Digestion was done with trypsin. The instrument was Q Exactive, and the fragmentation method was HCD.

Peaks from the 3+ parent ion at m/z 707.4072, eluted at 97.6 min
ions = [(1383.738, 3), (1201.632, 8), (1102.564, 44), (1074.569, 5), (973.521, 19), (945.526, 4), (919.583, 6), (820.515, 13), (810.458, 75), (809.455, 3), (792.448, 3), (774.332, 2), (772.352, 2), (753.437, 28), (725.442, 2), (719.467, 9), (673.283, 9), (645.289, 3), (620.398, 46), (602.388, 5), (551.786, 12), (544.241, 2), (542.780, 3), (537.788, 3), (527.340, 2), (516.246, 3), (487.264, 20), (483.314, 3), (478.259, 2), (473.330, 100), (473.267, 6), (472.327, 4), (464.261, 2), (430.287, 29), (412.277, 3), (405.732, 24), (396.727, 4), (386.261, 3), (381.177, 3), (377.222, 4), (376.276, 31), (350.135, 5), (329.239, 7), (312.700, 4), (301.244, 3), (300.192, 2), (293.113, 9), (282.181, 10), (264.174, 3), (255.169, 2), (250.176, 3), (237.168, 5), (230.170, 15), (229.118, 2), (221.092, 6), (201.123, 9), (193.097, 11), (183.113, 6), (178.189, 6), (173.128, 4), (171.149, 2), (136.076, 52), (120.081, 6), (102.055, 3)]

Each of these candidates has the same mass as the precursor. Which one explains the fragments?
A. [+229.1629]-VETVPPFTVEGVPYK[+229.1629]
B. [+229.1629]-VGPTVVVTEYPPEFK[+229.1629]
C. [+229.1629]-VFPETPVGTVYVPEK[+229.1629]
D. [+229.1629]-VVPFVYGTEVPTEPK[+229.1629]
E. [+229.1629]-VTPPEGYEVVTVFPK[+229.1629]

Answer E: [+229.1629]-VTPPEGYEVVTVFPK[+229.1629].

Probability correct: 99%
Fragment ions: y1 at 376.276 | y2 at 473.330 | y2^2 at 237.168 | y3 at 620.398 | y4 at 719.467 | y5 at 820.515 | y6 at 919.583 | b1 at 329.239 | b2 at 430.287 | b3 at 527.340 | b5 at 753.437 | b6 at 810.458 | b7 at 973.521 | b8 at 1102.564 | b9 at 1201.632 | y3-18 at 602.388 | b2-18 at 412.277 | b6-18 at 792.448 | b11-18 at 1383.738 | a1 at 301.244 | a5 at 725.442 | a7 at 945.526 | a8 at 1074.569 | internal-VT-28 at 173.128 | internal-VT-18 at 183.113 | internal-GY-28 at 193.097 | internal-VT at 201.123 | internal-GY at 221.092 | internal-EV at 229.118 | internal-VVT-18 at 282.181 | internal-YE at 293.113 | internal-VVT at 300.192 | internal-EGY at 350.135 | internal-PPEG at 381.177 | internal-PPEGY at 544.241 | internal-PPEGYE at 673.283 | imm. E at 102.055 | imm. F at 120.081 | imm. Y at 136.076 | whole tag at 230.170